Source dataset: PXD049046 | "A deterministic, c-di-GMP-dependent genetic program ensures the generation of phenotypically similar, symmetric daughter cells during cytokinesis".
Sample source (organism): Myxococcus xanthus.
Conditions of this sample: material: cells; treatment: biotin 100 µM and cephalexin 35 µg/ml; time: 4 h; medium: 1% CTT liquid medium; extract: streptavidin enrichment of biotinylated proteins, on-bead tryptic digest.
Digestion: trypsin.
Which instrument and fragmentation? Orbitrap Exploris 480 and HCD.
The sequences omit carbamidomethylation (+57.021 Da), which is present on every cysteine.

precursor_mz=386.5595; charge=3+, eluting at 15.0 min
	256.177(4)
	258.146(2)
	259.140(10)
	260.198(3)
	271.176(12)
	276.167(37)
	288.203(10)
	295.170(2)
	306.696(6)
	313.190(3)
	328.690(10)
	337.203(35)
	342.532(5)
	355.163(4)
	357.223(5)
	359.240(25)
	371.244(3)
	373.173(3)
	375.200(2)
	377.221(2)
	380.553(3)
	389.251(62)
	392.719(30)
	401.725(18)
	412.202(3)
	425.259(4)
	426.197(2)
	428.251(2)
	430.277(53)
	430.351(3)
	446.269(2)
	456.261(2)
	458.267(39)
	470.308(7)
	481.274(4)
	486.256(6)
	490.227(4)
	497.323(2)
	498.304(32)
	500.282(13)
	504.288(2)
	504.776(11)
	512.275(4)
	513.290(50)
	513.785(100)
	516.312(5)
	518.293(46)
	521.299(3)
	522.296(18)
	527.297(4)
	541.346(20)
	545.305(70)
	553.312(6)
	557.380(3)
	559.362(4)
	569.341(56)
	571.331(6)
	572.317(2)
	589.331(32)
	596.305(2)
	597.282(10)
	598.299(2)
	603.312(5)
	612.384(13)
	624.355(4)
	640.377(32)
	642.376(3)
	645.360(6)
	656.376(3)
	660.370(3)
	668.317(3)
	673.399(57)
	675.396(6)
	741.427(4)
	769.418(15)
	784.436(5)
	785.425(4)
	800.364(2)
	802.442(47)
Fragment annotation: 389.251 y3; 569.341 b5; 518.293 y4; 276.167 y2; 589.331 y5; 498.304 b4; 640.377 b6; 541.346 a5; 769.418 b7; 500.282 y4-H2O; 612.384 a6; 259.140 y2-NH3; 470.308 a4; 357.223 a3; 256.177 b2; 741.427 a7; 481.274 b4-NH3; 380.553 prec-H2O+++; 660.370 y6; 371.244 y3-H2O; 295.170 y5++
Ranking:
#1 VRELAAEITR (very high)
Mods: none | Monoisotopic mass: 1156.6564 Da | Error: +0.2 ppm | Matched intensity: 35% | Bond coverage: 6 of 9 | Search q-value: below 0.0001 | Measured neutral mass: 1156.657 Da
Looks chimeric with: LQIEKDALAR [z=3] - 359.240 y3; 430.277 y4; 545.305 y5; 673.399 y6; 802.442 y7